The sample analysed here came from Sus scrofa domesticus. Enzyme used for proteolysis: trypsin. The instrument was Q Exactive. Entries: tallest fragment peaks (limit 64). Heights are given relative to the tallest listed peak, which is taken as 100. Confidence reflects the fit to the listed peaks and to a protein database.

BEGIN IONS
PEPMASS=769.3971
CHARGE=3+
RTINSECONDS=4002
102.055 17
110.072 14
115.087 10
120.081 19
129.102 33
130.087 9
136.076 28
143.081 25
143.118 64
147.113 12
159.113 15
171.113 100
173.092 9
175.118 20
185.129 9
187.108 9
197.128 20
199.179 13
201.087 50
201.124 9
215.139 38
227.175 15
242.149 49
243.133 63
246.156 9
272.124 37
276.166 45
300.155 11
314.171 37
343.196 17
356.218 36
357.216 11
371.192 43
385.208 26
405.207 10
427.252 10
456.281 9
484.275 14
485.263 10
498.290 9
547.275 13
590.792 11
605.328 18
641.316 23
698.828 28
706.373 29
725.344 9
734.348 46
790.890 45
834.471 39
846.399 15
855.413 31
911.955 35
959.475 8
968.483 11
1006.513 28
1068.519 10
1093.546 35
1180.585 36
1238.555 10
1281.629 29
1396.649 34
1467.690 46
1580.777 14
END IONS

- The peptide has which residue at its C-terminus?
  Arginine [R].

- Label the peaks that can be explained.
  175.118 is y1 +R | 276.166 is y2 +T | 405.207 is y3 +E | 605.328 is y5 +SL | 706.373 is y6 +T | 834.471 is y7 +K | 1006.513 is y9 +GD | 1093.546 is y10 +S | 547.275 is y10²⁺ | 1180.585 is y11 +S | 590.792 is y11²⁺ | 1281.629 is y12 +T | 641.316 is y12²⁺ | 1396.649 is y13 +D | 698.828 is y13²⁺ | 1467.690 is y14 +A | 734.348 is y14²⁺ | 1580.777 is y15 +I | 790.890 is y15²⁺ | 855.413 is y16²⁺ +E | 911.955 is y17²⁺ +L | 968.483 is y18²⁺ +I | 1068.519 is y20²⁺ +AE | 171.113 is b2 +VA | 242.149 is b3 +A | 371.192 is b4 +E | 484.275 is b5 +I | 725.344 is y14-H2O²⁺ | 846.399 is y16-H2O²⁺ | 143.118 is a2 | 343.196 is a4 | 456.281 is a5 | 115.087 is int AA-CO | 143.081 is int AA | 173.092 is int AE-CO | 185.129 is int IA | 199.179 is int IL-CO | 201.087 is int AE | 201.124 is int SL | 215.139 is int EI-CO | 227.175 is int IL | 243.133 is int EI | 272.124 is int AAE | 300.155 is int IAD | 314.171 is int AEI | 356.218 is int EIL | 385.208 is int AAEI | 427.252 is int AEIL | 485.263 is int EILE | 102.055 is immonium E

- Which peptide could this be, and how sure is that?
  VAAEILEIADTSSGDKTSLETR 99%

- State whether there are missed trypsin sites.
  Uncut after K16; total 1.

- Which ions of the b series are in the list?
  b2, b3, b4 and b5.

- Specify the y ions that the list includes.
  y1, y2, y3, y5, y6, y7, y9, y10, y11, y12, y13, y14, y15, y16, y17, y18 and y20.